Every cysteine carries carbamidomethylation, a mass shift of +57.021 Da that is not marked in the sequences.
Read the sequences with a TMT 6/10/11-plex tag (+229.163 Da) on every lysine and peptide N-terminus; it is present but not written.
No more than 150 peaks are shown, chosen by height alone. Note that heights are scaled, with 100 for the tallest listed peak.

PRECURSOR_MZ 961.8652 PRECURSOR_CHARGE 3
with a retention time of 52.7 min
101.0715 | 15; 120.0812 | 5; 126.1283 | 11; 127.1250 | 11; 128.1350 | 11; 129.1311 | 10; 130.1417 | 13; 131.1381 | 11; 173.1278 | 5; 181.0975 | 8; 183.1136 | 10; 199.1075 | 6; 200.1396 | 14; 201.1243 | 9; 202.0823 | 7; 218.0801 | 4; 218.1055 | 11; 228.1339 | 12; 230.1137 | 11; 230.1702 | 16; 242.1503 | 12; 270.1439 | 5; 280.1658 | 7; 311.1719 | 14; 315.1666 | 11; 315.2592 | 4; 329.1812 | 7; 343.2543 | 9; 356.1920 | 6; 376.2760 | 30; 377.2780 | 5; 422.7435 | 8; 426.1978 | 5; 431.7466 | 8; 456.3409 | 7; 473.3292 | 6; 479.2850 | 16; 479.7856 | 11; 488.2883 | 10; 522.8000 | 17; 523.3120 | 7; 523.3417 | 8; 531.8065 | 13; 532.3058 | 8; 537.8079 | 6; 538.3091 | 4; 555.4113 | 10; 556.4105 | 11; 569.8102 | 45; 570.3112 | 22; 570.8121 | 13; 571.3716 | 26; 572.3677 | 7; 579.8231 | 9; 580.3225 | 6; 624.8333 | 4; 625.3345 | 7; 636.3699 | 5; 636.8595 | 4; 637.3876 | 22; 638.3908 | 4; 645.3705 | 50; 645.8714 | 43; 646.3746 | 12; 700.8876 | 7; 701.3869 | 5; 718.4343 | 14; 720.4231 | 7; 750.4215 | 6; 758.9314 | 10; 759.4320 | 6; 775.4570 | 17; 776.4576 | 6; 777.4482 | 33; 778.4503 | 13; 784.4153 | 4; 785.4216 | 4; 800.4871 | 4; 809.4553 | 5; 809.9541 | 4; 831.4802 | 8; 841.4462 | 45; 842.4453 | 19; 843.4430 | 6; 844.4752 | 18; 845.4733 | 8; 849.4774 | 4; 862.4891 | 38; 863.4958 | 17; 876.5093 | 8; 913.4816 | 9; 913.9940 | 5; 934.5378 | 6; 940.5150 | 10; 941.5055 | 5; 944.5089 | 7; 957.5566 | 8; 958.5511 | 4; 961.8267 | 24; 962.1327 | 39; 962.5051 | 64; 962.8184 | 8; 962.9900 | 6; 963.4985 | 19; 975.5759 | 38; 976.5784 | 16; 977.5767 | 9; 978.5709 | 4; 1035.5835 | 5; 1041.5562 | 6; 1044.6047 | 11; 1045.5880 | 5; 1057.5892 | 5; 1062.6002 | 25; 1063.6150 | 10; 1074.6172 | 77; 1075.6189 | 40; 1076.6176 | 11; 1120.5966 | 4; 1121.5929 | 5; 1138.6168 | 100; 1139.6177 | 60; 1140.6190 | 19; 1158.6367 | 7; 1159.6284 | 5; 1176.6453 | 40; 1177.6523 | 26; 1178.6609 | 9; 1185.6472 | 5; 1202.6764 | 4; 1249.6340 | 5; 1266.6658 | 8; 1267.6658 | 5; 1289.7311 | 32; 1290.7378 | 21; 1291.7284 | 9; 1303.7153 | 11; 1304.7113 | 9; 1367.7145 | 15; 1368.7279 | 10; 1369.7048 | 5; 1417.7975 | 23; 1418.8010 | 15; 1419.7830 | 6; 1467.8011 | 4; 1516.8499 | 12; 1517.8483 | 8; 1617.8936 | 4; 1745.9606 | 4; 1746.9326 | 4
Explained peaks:
y1 +K 376.2760
y2 +F 523.3417
y3 +N 637.3876
y4 +M[Oxidation] 784.4153
y5 +G 841.4462
y6 +V 940.5150
y7 +T 1041.5562
y8 +P 1138.6168
y8++ 569.8102
y9 +Q 1266.6658
y10 +T 1367.7145
b1 +L 343.2543
b2 +L 456.3409
b3 +D 571.3716
b4 +F 718.4343
b5 +G 775.4570
b6 +S 862.4891
b7 +L 975.5759
b8 +S 1062.6002
b9 +N 1176.6453
b10 +L 1289.7311
b11 +Q 1417.7975
b12 +V 1516.8499
b13 +T 1617.8936
b14 +Q 1745.9606
y4-CH4SO 720.4231
y5-CH4SO 777.4482
y6-CH4SO 876.5093
y8-CH4SO 1074.6172
y8-H2O 1120.5966
y8-NH3 1121.5929
y8-CH4SO++ 537.8079
y9-CH4SO 1202.6764
y9-NH3 1249.6340
y9-H2O++ 624.8333
y9-NH3++ 625.3345
y10-CH4SO 1303.7153
b6-H2O 844.4752
b7-H2O 957.5566
b8-H2O 1044.6047
b9-H2O 1158.6367
a1 315.2592
internal SL-CO 173.1278
internal PT-H2O 181.0975
internal SL-H2O 183.1136
internal PT 199.1075
internal NL-CO 200.1396
internal SL 201.1243
internal SN 202.0823
internal NL 228.1339
internal TQ 230.1137
internal LQ 242.1503
internal QVT-H2O 311.1719
internal LSN 315.1666
internal QVT 329.1812
internal NLQ 356.1920
immonium Q 101.0715
immonium F 120.0812
tag ion 230.1702
tag reporter 126.1283
tag reporter 127.1250
tag reporter 128.1350
tag reporter 129.1311
tag reporter 130.1417
tag reporter 131.1381
y1 isotope 377.2780
y8-CH4SO++ isotope 538.3091
y8++ isotope 570.3112
y8++ 2nd isotope 570.8121
y3 isotope 638.3908
b5 isotope 776.4576
y5-CH4SO isotope 778.4503
y4 isotope 785.4216
y5 isotope 842.4453
y5 2nd isotope 843.4430
b6-H2O isotope 845.4733
b6 isotope 863.4958
b7 isotope 976.5784
b7 2nd isotope 977.5767
y8-CH4SO isotope 1075.6189
y8-CH4SO 2nd isotope 1076.6176
y8 isotope 1139.6177
y8 2nd isotope 1140.6190
b9 isotope 1177.6523
b9 2nd isotope 1178.6609
y9 isotope 1267.6658
b10 isotope 1290.7378
y10-CH4SO isotope 1304.7113
y10 isotope 1368.7279
b11 isotope 1418.8010
b12 isotope 1517.8483
Best candidate: LLDFGSLSNLQVTQPTVGM[Oxidation]NFK, probability 99%
Monoisotopic mass: 2882.5618 Da
Bond coverage: 21 of 21
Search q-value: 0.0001
Measured neutral mass: 2882.574 Da

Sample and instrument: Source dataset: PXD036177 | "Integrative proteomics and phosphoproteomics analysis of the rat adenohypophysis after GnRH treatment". In terms of species, the sample is from Rattus norvegicus. Sample conditions: material: adenohypophysis; multiplexed conditions: negative control and GnRH (gonadorelin) treated. enzyme=trypsin. Acquired on Q Exactive HF with HCD.